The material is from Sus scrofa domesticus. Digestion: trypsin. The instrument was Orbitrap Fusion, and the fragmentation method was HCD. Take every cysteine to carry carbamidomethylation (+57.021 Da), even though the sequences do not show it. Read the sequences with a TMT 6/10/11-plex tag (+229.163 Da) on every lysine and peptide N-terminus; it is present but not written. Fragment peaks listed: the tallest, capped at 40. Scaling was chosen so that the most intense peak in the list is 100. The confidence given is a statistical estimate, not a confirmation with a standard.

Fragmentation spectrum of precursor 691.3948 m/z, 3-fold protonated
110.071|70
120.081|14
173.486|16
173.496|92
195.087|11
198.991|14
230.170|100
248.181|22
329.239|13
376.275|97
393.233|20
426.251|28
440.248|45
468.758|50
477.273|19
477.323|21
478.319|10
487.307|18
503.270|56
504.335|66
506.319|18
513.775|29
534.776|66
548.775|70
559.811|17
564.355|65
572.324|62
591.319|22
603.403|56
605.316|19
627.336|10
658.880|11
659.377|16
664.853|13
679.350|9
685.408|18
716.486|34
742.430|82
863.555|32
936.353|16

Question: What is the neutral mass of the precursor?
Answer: Subtract 1.00728 from the m/z and multiply the result by 3: 2071.163 Da.

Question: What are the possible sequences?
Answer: VQDLGHGCIFLVQK
Est. probability: 0.99

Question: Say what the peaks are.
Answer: 376.275 is y1, 504.335 is y2, 603.403 is y3, 716.486 is y4, 863.555 is y5, 329.239 is b1, 572.324 is b3, 685.408 is b4, 742.430 is b5, 440.248 is b6(2+), 468.758 is b7(2+), 548.775 is b8(2+), 605.316 is b9(2+), 487.307 is y2-NH3, 195.087 is internal GH, 110.071 is imm. H, 120.081 is imm. F, 230.170 is whole tag

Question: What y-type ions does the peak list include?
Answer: y1, y2, y3, y4 and y5.